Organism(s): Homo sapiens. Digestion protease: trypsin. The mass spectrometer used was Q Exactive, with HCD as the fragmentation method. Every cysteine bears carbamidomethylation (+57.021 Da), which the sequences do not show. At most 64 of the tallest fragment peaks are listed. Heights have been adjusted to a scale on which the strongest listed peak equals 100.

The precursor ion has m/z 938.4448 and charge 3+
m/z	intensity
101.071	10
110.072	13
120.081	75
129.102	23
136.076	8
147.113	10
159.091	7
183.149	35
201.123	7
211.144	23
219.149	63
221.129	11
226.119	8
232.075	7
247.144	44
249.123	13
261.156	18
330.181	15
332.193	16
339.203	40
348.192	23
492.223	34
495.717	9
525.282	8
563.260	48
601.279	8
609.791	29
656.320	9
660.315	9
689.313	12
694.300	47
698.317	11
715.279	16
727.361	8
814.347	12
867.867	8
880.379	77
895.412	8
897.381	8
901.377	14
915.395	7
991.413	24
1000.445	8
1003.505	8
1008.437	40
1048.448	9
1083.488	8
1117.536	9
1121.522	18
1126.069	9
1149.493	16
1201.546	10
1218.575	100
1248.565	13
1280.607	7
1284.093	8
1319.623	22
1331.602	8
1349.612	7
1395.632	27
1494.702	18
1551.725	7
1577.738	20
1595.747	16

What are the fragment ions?
147.11 y1
261.16 y2
332.19 y3
492.22 y4
563.26 y5
694.30 y6
880.38 y7
1008.44 y8
1121.52 y9
1218.58 y10
609.79 y10²⁺
1319.62 y11
660.32 y11²⁺
1284.09 y22²⁺
247.14 b2
348.19 b3
1003.51 b9
1117.54 b10
1280.61 b11
1395.63 b12
698.32 b12²⁺
1494.70 b13
1595.75 b14
129.10 y1-H2O
991.41 y8-NH3
1201.55 y10-NH3
601.28 y10-NH3²⁺
330.18 b3-H2O
689.31 b12-H2O²⁺
1577.74 b14-H2O
219.15 a2
183.15 PL-CO internal
201.12 VT internal
211.14 PL internal
221.13 FT-CO internal
232.08 AC internal
249.12 FT internal
339.20 PLQ internal
525.28 PLQW internal
656.32 PLQWM internal
727.36 PLQWMA internal
101.07 imm. Q
110.07 imm. H
120.08 imm. F
136.08 imm. Y
159.09 imm. W

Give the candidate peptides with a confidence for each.
- VFTFSVGQHNYDVTPLQWMACANK, 0.99

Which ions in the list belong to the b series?
b2, b3, b9, b10, b11, b12, b13 and b14.

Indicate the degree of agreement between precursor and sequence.
With a calculated m/z of 938.4440, the error comes to +0.9 ppm.

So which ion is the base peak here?
The m/z 1218.575 peak is y10, meaning the last 10 residues (PLQWMACANK), charge 1+.